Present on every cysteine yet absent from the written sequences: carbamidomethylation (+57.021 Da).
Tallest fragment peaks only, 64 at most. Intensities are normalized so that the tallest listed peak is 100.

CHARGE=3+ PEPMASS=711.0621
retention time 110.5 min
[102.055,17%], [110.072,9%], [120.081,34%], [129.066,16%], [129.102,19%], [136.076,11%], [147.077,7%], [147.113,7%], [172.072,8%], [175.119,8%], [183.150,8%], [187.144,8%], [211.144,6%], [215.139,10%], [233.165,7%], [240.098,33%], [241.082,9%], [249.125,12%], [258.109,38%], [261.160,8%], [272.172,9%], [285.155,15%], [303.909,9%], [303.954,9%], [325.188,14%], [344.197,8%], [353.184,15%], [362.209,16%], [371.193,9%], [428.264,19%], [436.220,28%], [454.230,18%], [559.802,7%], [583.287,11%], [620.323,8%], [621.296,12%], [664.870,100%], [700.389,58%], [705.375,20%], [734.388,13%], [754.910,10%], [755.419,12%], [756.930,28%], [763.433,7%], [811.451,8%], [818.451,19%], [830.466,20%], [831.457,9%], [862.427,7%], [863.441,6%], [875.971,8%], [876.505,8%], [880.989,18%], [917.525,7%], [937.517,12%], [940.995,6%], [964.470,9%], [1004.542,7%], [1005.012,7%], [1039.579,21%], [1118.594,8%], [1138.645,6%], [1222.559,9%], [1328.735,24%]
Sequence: EQLTFLAPLNSVFKDGVPR
Conf.: 90%
Could also be: none
Mods: none; Formula: C98H155N25O28; Calculated mass: 2130.1473 Da; Precursor error: +8.0 ppm; Protein match: Transforming growth factor-beta-induced protein ig-h3 (Tgfbi, P82198); Measured neutral mass: 2130.164 Da; Order taken from the database: E1-Q2, P8-L9, N10-S11, F13-D15, G16-V17
Annotated peaks:
y12^2 664.870
y13^2 700.389
b2 258.109
imm. F 120.081
b2-H2O 240.098
y14^2 756.930
y12 1328.735
precursor-NH3^3 705.375
y15^2 830.466
y4 428.264
y7 818.451
y16^2 880.989
b4-H2O 454.230
a1 102.055
internal LTF 362.209
b3-H2O 353.184
internal PLN 325.188
internal TF 249.125
internal LT 215.139
y2 272.172
b3 371.193
b2-NH3 241.082
internal FL 261.160
y10 1118.594
internal PL-CO 183.150
internal LT-CO 187.144
internal LTF-H2O 344.197
y1 175.119
y8 917.525
y10^2 559.802
internal FL-CO 233.165
internal PL 211.144
Probably mixed in: GNLVYIIDFGLAK (2+, m/z 711.90): y1 147.113, b2 172.072, b3 285.155, y7 763.433, y9 1039.579, y10 1138.645

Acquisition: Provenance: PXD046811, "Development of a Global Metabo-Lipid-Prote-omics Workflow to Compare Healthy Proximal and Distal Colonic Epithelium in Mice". Derived from Mus musculus. Conditions of this sample: genotype: wild type; health: healthy. Cleavage enzyme: trypsin. MS2 spectra: HCD, acquired on Q Exactive HF-X.